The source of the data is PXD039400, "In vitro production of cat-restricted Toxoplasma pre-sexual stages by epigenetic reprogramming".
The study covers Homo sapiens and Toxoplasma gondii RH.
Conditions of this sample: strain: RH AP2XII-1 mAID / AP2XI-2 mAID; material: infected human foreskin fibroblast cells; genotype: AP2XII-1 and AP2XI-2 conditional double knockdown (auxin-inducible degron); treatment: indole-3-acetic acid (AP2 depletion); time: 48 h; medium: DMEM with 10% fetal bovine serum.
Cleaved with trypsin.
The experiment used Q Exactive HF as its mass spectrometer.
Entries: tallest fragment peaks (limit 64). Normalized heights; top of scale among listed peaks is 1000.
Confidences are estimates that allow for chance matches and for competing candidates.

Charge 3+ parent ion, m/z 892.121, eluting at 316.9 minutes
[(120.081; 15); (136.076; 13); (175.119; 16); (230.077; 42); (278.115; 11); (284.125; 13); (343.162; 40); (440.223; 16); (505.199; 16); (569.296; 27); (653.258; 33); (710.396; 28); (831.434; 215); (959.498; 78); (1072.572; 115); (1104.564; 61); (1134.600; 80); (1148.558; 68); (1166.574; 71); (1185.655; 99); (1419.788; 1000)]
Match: NDIPSSYM[Oxidation]ALFPHLLQPVLW[Dioxidation]ER, less likely
Ions assigned:
y(11)	1419.788
y(6)	831.434
y(8)	1072.572
y(9)	1185.655
y(19)-CH4SO^2	1134.600
y(7)	959.498
y(19)^2	1166.574
b(2)	230.077
b(3)	343.162
PSSYM[Oxidation]A internal	653.258
y(11)^2	710.396
b(4)	440.223
y(3)-NH3	505.199
y(1)	175.119
imm. F	120.081
imm. Y	136.076